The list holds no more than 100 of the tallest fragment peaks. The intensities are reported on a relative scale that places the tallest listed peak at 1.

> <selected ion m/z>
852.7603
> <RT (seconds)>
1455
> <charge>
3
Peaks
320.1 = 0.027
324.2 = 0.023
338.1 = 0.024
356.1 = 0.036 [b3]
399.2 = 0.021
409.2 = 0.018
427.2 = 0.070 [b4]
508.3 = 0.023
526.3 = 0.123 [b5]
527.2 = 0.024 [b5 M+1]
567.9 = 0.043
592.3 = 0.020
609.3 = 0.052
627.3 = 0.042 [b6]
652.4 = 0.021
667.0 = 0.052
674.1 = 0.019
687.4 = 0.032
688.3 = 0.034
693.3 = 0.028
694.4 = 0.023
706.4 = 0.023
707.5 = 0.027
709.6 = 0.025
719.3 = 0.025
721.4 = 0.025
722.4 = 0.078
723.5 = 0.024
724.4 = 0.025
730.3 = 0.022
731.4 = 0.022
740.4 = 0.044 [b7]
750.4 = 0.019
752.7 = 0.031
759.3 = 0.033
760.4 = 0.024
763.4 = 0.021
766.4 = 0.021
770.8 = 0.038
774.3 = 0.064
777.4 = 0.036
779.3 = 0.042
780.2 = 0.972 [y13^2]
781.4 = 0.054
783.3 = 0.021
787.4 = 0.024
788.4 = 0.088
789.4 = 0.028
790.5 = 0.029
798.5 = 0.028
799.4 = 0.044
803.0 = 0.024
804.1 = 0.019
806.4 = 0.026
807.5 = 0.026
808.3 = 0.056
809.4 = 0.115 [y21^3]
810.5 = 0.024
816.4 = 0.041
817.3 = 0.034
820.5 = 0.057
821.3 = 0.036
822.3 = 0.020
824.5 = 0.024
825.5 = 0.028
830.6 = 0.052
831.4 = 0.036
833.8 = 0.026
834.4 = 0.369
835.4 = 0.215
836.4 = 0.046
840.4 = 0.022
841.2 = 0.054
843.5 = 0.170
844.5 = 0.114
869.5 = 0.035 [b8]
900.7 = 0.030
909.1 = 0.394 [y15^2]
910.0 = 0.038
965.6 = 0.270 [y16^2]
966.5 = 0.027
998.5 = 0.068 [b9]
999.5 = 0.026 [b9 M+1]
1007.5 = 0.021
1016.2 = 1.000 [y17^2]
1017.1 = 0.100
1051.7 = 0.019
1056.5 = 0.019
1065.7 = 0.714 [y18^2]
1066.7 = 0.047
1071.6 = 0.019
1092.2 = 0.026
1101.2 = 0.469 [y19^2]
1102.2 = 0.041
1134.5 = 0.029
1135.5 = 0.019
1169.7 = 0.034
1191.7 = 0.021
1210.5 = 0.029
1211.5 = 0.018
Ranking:
* MSHAVTIEEPQAQPQVSQTRYR 99%
Modified residues: none
Formula: C108H174N34O36S
Monoisotopic mass: 2555.2551 Da
Bonds covered: 8 of 21
Neutral mass: 2555.259 Da
Order not fixed by the main ion series: S2-H3, P10-R22

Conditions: Note that the data were acquired on Orbitrap Fusion ETD with CID fragmentation. Fragments were measured at unit resolution, so match them within 0.5 m/z. The sample consists of synthetic peptides.